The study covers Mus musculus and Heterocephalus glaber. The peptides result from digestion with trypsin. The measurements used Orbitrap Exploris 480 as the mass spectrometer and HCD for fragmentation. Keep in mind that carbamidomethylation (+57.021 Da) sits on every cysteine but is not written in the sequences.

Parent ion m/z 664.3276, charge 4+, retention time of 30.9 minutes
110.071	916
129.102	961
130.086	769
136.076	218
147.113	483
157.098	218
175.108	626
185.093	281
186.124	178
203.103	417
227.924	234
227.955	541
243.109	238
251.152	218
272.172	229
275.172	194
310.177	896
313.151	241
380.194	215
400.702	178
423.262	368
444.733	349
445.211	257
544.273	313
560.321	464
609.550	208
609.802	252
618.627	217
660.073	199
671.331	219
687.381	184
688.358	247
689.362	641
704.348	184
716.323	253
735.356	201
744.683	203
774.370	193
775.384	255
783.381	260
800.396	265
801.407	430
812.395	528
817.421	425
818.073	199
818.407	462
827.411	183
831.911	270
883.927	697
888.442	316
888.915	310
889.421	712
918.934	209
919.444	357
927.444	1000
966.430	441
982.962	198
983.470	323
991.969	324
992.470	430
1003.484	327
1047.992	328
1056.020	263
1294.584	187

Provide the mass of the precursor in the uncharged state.
2653.281 Da. Working: subtract the proton mass 1.00728 from the m/z, then multiply by 4.

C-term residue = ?
That is lysine (K).

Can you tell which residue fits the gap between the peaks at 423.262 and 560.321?
Between the peaks lies a gap of 137.059, matching histidine (H), for which the residue mass is 137.059.

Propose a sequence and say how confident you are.
TTQNVKEPGRYTFEDAQEHIYK [0.99]

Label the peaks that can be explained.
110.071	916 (imm. H)
129.102	961 (y1-H2O+)
130.086	769 (y1-NH3+)
136.076	218 (imm. Y)
147.113	483 (y1+)
157.098	218 (?)
175.108	626 (a2+)
185.093	281 (b2-H2O+)
186.124	178 (?)
203.103	417 (b2+)
227.924	234 (?)
227.955	541 (?)
243.109	238 (internal QN)
251.152	218 (internal HI)
272.172	229 (?)
275.172	194 (?)
310.177	896 (y2+)
313.151	241 (b3-H2O+)
380.194	215 (internal EHI)
400.702	178 (y6-NH3++)
423.262	368 (y3+)
444.733	349 (y7++)
445.211	257 (?)
544.273	313 (b5+)
560.321	464 (y4+)
609.550	208 (?)
609.802	252 (?)
618.627	217 (y15+++)
660.073	199 (precursor-NH3++++)
671.331	219 (?)
687.381	184 (?)
688.358	247 (b12++)
689.362	641 (y5+)
704.348	184 (y17+++)
716.323	253 (?)
735.356	201 (?)
744.683	203 (b19+++)
774.370	193 (?)
775.384	255 (y19+++)
783.381	260 (?)
800.396	265 (y6-NH3+)
801.407	430 (b7+)
812.395	528 (?)
817.421	425 (y6+)
818.073	199 (y20+++)
818.407	462 (y20+++ isotope)
827.411	183 (?)
831.911	270 (?)
883.927	697 (b15++)
888.442	316 (?)
888.915	310 (?)
889.421	712 (?)
918.934	209 (y15-NH3++)
919.444	357 (b16++)
927.444	1000 (y15++)
966.430	441 (?)
982.962	198 (y16-H2O++)
983.470	323 (b17++)
991.969	324 (y16++)
992.470	430 (y16++ isotope)
1003.484	327 (y8+)
1047.992	328 (b18++)
1056.020	263 (y17++)
1294.584	187 (?)

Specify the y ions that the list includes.
y1, y2, y3, y4, y5, y6, y7, y8, y15, y16, y17, y19 and y20.

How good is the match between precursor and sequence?
Since the calculated m/z is 664.3266, the error works out to +1.5 ppm.

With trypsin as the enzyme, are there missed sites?
n = 2; after K6 and R10.

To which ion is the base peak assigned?
It is y15++ at m/z 927.444: the last 15 residues (PGRYTFEDAQEHIYK), charge 2+.